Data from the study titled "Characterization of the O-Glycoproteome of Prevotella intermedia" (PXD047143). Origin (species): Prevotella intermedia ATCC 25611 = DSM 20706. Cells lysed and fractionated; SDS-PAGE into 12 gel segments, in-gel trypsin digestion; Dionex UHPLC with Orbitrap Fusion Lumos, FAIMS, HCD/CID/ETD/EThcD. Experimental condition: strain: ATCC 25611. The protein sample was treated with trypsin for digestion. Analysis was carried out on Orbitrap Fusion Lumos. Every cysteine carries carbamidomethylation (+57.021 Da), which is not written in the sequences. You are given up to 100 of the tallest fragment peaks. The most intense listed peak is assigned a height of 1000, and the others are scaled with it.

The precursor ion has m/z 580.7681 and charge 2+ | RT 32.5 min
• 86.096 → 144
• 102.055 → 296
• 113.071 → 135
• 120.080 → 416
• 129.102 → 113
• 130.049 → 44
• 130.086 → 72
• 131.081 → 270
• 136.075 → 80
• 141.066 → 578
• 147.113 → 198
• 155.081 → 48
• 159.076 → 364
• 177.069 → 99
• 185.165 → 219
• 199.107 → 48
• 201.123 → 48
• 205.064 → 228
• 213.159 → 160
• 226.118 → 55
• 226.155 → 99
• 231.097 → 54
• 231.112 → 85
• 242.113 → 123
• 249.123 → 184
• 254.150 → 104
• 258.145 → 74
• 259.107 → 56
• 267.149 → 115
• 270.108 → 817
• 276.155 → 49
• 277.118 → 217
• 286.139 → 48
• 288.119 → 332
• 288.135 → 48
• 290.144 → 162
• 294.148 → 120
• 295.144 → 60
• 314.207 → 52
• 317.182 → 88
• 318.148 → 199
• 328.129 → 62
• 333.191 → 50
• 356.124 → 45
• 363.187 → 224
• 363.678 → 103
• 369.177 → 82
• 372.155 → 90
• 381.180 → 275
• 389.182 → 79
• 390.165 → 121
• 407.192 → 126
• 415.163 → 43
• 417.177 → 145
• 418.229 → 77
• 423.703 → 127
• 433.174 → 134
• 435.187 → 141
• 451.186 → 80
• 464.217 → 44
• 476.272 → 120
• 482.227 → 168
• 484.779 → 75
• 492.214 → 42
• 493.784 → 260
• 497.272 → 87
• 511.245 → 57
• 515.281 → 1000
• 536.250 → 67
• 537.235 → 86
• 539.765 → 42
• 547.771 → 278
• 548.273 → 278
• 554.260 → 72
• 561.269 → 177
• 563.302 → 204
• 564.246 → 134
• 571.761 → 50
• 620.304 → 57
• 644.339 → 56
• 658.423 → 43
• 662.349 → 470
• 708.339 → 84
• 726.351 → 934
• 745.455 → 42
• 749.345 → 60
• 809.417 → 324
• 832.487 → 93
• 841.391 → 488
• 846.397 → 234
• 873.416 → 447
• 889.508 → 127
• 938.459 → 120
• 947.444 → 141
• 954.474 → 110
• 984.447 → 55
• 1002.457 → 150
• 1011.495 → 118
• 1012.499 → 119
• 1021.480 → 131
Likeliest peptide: GTEFFPTSM(ox)K (firm)
Modified residues: oxidation on M9
Elemental formula: C52H77N11O17S
Precursor mass error: -0.3 ppm
Backbone bonds with an ion: 8 of 9
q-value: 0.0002
Measured neutral mass: 1159.522 Da
Order not shown by the fragments: G1-T2
Annotation: {"147.113": "y1+", "294.148": "y2+", "381.180": "y3+", "482.227": "y4+", "290.144": "y5++", "726.351": "y6+", "363.678": "y6++", "873.416": "y7+", "1002.457": "y8+", "159.076": "b2+", "288.119": "b3+", "435.187": "b4+", "129.102": "y1-H2O+", "130.086": "y1-NH3+", "277.118": "y2-NH3+", "317.182": "y3-CH4SO+", "418.229": "y4-CH4SO+", "464.217": "y4-H2O+", "515.281": "y5-CH4SO+", "561.269": "y5-H2O+", "258.145": "y5-CH4SO++", "662.349": "y6-CH4SO+", "708.339": "y6-H2O+", "809.417": "y7-CH4SO+", "938.459": "y8-CH4SO+", "984.447": "y8-H2O+", "141.066": "b2-H2O+", "270.108": "b3-H2O+", "417.177": "b4-H2O+", "564.246": "b5-H2O+", "131.081": "a2+", "407.192": "a4+", "571.761": "precursor-H2O++", "286.139": "int. PTS", "102.055": "Imm-E", "120.080": "Imm-F"}
Probable second peptide in the scan: M(ox)GLDYSLSEK, 2+, precursor 579.77. Ions: b2+ 205.064, y2+ 276.155, b3+ 318.148, y3+ 363.187, b4+ 433.174, y4+ 476.272, y5+ 563.302, y7+ 841.391, y8+ 954.474, y9+ 1011.495